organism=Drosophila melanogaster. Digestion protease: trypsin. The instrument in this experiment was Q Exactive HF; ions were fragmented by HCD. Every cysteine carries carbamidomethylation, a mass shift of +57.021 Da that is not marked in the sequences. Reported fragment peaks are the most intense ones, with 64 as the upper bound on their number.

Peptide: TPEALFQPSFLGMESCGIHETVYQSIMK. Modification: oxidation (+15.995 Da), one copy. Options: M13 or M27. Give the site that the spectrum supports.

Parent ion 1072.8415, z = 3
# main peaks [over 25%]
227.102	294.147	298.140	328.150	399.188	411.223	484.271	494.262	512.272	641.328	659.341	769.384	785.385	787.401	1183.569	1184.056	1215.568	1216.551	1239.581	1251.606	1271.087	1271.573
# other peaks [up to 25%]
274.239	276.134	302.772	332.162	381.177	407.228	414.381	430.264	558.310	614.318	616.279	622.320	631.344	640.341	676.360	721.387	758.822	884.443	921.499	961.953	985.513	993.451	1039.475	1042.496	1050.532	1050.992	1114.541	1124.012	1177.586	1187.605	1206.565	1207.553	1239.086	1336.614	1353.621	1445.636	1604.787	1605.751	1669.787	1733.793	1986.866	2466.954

For y2 at 294.147, y6 at 785.385 and b22²⁺ at 1216.551, M27 gives a match and placement on M13 gives none. The modified site is M27, giving TPEALFQPSFLGMESCGIHETVYQSIM(ox)K.

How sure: 99%
Assignments: 227.102 is internal PE, 276.134 is internal FQ, 294.147 is y2, 298.140 is internal PEA, 328.150 is b3, 332.162 is internal PSF, 381.177 is b4-H2O, 399.188 is b4, 407.228 is y3, 411.223 is internal PEAL, 430.264 is y4-CH4SO, 494.262 is y4, 512.272 is b5, 622.320 is y5, 631.344 is a6, 641.328 is b6-H2O, 659.341 is b6, 721.387 is y6-CH4SO, 769.384 is b7-H2O, 785.385 is y6, 787.401 is b7, 884.443 is b8, 921.499 is y8-CH4SO, 985.513 is y8, 993.451 is y17²⁺, 1114.541 is y9, 1187.605 is y10-CH4SO, 1206.565 is y21-H2O²⁺, 1207.553 is b22-H2O²⁺, 1215.568 is y21²⁺, 1216.551 is b22²⁺, 1251.606 is y10, 1271.087 is y22-NH3²⁺, 1353.621 is b24-NH3²⁺